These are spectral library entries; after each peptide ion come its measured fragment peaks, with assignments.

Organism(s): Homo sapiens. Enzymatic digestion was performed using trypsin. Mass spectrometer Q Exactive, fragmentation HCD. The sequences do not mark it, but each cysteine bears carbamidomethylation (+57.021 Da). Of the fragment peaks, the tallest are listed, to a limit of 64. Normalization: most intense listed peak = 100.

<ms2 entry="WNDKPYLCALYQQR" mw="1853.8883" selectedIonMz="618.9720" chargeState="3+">
<msms>
<ion mz="159.091" intensity="100" annotation="Imm-W"/>
<ion mz="129.103" intensity="94"/>
<ion mz="594.300" intensity="61" annotation="y4+"/>
<ion mz="170.060" intensity="58"/>
<ion mz="136.076" intensity="54" annotation="Imm-Y"/>
<ion mz="147.113" intensity="51"/>
<ion mz="201.124" intensity="45"/>
<ion mz="158.964" intensity="40"/>
<ion mz="175.118" intensity="38" annotation="y1+"/>
<ion mz="778.415" intensity="38" annotation="y6+"/>
<ion mz="707.377" intensity="37" annotation="y5+"/>
<ion mz="244.092" intensity="35"/>
<ion mz="229.117" intensity="35"/>
<ion mz="938.441" intensity="32" annotation="y7+"/>
<ion mz="130.086" intensity="31"/>
<ion mz="132.081" intensity="29"/>
<ion mz="120.081" intensity="29"/>
<ion mz="101.071" intensity="28" annotation="Imm-Q"/>
<ion mz="130.065" intensity="28"/>
<ion mz="431.233" intensity="27" annotation="y3+"/>
<ion mz="183.112" intensity="16"/>
<ion mz="233.127" intensity="15"/>
<ion mz="446.972" intensity="15"/>
<ion mz="1311.638" intensity="15" annotation="y10+"/>
<ion mz="133.043" intensity="13" annotation="Imm-C(cam)"/>
<ion mz="171.113" intensity="12"/>
<ion mz="133.061" intensity="11"/>
<ion mz="158.093" intensity="11" annotation="y1-NH3+"/>
<ion mz="102.055" intensity="10"/>
<ion mz="157.133" intensity="10"/>
<ion mz="286.151" intensity="10" annotation="y2-NH3+"/>
<ion mz="340.152" intensity="10"/>
<ion mz="261.122" intensity="10"/>
<ion mz="357.176" intensity="10"/>
<ion mz="284.104" intensity="9" annotation="b2-NH3+"/>
<ion mz="226.117" intensity="9"/>
<ion mz="258.108" intensity="9"/>
<ion mz="1014.976" intensity="9"/>
<ion mz="345.160" intensity="9"/>
<ion mz="143.118" intensity="9"/>
<ion mz="1128.797" intensity="9"/>
<ion mz="972.573" intensity="9"/>
<ion mz="204.079" intensity="8"/>
<ion mz="595.295" intensity="8"/>
<ion mz="787.331" intensity="8" annotation="b6-NH3+"/>
<ion mz="761.369" intensity="8"/>
<ion mz="921.421" intensity="8" annotation="y7-NH3+"/>
<ion mz="201.086" intensity="8"/>
<ion mz="1621.583" intensity="8"/>
<ion mz="1797.258" intensity="8"/>
<ion mz="373.133" intensity="8"/>
<ion mz="596.355" intensity="8"/>
<ion mz="244.131" intensity="7"/>
<ion mz="446.922" intensity="7"/>
<ion mz="576.287" intensity="7" annotation="y4-H2O+"/>
<ion mz="160.076" intensity="7"/>
<ion mz="187.087" intensity="7"/>
<ion mz="411.189" intensity="7"/>
<ion mz="1272.756" intensity="7"/>
<ion mz="797.464" intensity="7"/>
<ion mz="396.288" intensity="7"/>
<ion mz="104.340" intensity="6"/>
<ion mz="356.105" intensity="6"/>
<ion mz="530.317" intensity="6"/>
</msms>
</ms2>
Conf.: confident